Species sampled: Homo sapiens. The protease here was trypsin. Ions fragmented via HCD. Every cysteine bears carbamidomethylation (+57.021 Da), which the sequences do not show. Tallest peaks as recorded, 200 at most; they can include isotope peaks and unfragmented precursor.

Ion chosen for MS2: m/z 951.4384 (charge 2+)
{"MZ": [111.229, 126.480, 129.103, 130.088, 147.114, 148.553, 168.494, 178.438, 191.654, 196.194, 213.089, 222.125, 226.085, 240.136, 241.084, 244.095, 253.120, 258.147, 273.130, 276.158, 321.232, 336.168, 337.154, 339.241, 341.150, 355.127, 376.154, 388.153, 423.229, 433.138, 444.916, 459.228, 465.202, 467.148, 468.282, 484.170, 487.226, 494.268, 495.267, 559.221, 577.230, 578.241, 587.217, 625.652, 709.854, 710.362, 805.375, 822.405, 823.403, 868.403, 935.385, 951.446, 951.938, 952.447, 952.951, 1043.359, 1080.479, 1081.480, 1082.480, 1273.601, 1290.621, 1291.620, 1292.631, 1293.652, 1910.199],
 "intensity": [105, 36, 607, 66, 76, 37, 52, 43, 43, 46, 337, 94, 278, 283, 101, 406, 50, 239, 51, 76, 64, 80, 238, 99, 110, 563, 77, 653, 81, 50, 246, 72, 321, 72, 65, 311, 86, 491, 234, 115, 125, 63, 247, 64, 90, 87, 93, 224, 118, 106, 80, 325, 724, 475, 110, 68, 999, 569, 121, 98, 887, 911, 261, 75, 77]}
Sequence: [Gln->pyro-Glu]-QENEKPLPENMDAFEK
Assignment confidence: almost certain
Modifications: cyclisation to pyroglutamate on the N-terminus
Elemental formula: C82H124N20O30S
Precursor mass error: +5.8 ppm
Explained intensity: 65%
Bonds covered: 9 of 15
Species: Homo sapiens
Order taken from the database: Q1-E2, P6-L7, P8-D12
Peak assignments:
129.103  y1-H2O
130.088  y1-NH3
147.114  y1
213.089  a2
226.085  int EN-H2O
241.084  b2
244.095  int EN
258.147  y2-H2O
276.158  y2
339.241  int KPL
341.150  int PEN
355.127  b3
423.229  y3
467.148  b4-NH3
484.170  b4
494.268  y4
495.267  y4 M+1
587.217  int PENMD
709.854  y12++
710.362  y12++ M+1
805.375  b7-NH3
822.405  b7
823.403  b7 M+1
951.446  parent++
1080.479  y9
1081.480  y9 M+1
1082.480  y9 M+2
1273.601  y11-NH3
1290.621  y11
1291.620  y11 M+1
1292.631  y11 M+2